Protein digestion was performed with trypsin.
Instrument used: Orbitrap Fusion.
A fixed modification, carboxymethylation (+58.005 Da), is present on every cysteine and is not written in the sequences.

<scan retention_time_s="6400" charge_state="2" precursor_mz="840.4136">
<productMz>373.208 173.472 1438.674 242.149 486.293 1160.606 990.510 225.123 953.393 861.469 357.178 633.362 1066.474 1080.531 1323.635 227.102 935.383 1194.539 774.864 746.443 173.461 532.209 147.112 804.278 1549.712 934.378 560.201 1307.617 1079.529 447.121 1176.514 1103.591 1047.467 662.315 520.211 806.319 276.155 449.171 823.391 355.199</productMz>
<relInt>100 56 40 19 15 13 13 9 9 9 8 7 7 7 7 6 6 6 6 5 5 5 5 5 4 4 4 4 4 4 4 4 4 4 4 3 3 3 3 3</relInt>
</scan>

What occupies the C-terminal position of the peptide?
Lysine, i.e. K.

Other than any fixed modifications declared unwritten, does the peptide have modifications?
Yes, it has dioxidation on M4.

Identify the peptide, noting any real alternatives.
1) LQDM[Dioxidation]GLEDLFIPEK (confidence 90%)

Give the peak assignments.
373.208 y3, 1438.674 y12, 242.149 b2, 486.293 y4, 1160.606 y10, 990.510 y8, 225.123 b2-NH3, 861.469 y7, 357.178 b3, 633.362 y5, 1323.635 y11, 227.102 int PE, 1194.539 b10, 774.864 y13-H2O 2+, 746.443 y6, 147.112 y1, 1549.712 y13-NH3, 934.378 b8, 560.201 b5-NH3, 1307.617 b11, 1176.514 b10-H2O, 1103.591 y9, 1047.467 b9, 520.211 b4, 276.155 y2, 449.171 int DM[Dioxidation]GL, 355.199 y3-H2O

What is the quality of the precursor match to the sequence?
A theoretical m/z of 840.4135 puts the error at +0.2 ppm.

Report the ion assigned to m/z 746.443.
m/z 746.443 is labelled y6, which refers to the last 6 residues (LFIPEK), charge 1+.